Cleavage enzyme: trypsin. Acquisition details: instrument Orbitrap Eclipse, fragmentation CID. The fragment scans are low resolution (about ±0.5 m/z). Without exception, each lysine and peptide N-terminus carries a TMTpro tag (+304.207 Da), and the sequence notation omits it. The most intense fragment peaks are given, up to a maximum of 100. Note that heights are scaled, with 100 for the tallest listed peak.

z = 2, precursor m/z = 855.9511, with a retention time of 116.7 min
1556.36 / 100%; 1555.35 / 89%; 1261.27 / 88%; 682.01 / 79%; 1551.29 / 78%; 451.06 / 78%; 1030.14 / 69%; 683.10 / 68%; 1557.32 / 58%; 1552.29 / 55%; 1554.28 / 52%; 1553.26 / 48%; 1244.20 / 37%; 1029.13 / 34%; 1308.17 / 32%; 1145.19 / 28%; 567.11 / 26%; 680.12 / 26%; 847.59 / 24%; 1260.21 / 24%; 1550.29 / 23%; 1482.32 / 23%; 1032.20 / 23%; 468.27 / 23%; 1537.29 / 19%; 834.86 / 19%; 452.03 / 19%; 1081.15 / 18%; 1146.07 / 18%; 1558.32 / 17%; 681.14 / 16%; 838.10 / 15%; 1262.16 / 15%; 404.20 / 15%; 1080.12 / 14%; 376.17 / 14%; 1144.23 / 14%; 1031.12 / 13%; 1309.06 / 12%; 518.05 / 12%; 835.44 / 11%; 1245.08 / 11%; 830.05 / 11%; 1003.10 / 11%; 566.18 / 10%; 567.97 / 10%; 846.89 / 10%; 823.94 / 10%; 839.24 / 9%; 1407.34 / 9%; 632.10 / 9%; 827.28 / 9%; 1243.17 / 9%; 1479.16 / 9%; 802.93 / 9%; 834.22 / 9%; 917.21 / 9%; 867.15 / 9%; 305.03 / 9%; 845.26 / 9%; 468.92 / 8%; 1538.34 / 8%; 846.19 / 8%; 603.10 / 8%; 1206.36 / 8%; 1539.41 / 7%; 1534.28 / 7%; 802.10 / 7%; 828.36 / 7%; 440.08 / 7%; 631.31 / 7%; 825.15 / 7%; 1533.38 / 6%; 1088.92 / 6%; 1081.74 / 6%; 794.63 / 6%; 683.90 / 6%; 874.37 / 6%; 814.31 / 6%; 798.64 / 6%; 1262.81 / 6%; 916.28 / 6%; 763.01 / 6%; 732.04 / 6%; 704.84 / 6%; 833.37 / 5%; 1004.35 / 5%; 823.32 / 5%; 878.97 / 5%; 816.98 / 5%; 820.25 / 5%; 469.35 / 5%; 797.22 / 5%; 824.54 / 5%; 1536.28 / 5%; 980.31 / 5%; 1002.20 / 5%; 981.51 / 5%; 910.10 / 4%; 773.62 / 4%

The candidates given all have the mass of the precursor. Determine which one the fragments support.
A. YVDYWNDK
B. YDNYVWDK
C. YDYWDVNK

The answer is A, YVDYWNDK.

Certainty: 0.98
Ions assigned:
| m/z | ion |
|---|---|
| 682.01 | b3 |
| 451.06 | y1 |
| 1029.13 | y5 |
| 1145.19 | b6 |
| 567.11 | b2 |
| 680.12 | y3 |
| 1260.21 | b7 |
| 452.03 | y1 iso1 |
| 1146.07 | b6 iso1 |
| 1144.23 | y6 |
| 566.18 | y2 |
| 567.97 | b2 iso1 |
| 846.89 | parent-H2O^2 |
| 827.28 | b4-H2O |
| 1243.17 | y7 or b7-NH3 |
| 845.26 | b4 |
| 440.08 | a1 |